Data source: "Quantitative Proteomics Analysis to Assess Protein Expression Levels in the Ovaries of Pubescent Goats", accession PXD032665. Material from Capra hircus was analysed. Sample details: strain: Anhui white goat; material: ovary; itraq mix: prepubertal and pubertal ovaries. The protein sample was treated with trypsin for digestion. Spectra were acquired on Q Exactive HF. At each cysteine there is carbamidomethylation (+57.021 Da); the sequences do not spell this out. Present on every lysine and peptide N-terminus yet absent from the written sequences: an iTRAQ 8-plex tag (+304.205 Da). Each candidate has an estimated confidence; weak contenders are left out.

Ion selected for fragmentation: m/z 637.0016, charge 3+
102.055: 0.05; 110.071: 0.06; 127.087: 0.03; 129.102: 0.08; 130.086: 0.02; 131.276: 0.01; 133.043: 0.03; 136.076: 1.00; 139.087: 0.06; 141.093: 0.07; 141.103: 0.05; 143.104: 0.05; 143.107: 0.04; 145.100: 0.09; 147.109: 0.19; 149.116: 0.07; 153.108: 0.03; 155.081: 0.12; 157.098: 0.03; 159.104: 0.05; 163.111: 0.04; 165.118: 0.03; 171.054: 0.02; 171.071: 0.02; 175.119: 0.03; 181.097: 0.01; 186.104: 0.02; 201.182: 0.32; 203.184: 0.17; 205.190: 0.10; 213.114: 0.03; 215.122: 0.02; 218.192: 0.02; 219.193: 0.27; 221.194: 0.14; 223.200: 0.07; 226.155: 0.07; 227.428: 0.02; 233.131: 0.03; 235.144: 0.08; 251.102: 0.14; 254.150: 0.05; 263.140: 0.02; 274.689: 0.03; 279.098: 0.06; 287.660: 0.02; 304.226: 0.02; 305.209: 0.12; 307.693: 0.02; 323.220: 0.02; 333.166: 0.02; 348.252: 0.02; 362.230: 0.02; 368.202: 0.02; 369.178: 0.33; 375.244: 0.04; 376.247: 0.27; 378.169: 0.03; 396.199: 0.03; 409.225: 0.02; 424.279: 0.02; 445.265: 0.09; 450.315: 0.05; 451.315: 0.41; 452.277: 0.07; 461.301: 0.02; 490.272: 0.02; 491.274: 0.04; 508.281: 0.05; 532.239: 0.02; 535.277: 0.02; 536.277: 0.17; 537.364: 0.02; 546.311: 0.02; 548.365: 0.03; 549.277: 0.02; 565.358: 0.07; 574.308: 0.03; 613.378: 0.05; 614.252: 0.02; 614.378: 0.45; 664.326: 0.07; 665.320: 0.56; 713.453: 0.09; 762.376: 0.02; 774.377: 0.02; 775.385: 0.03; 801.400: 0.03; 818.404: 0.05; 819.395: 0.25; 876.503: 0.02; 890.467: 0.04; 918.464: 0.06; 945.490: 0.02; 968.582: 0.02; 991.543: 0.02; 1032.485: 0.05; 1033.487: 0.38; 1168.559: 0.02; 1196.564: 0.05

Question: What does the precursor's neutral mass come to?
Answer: 1907.983 Da [(m/z − 1.00728) × 3].

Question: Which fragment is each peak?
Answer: {"y(1)": 451.315, "y(2)": 614.378, "y(2)^2": 307.693, "y(3)": 713.453, "y(4)": 876.503, "y(5)": 991.543, "y(7)^2": 574.308, "b(1)": 376.247, "b(2)": 536.277, "b(3)": 665.320, "b(4)": 762.376, "b(5)": 819.395, "b(6)": 918.464, "b(7)": 1033.487, "b(8)": 1196.564, "a(1)": 348.252, "a(2)": 508.281, "a(6)": 890.467, "a(8)": 1168.559, "PG-CO internal": 127.087, "GV-CO internal": 129.102, "PG internal": 155.081, "GV internal": 157.098, "YV-CO internal": 235.144, "DY-CO internal": 251.102, "PGV internal": 254.150, "YV internal": 263.140, "DY internal": 279.098, "PGVD internal": 369.178, "PGVDY internal": 532.239, "imm E": 102.055, "imm C(cam)": 133.043, "imm Y": 136.076, "intact tag": 305.209}

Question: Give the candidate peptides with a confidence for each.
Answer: ACEPGVDYVYK
Match probability: 0.99
Also possible: none found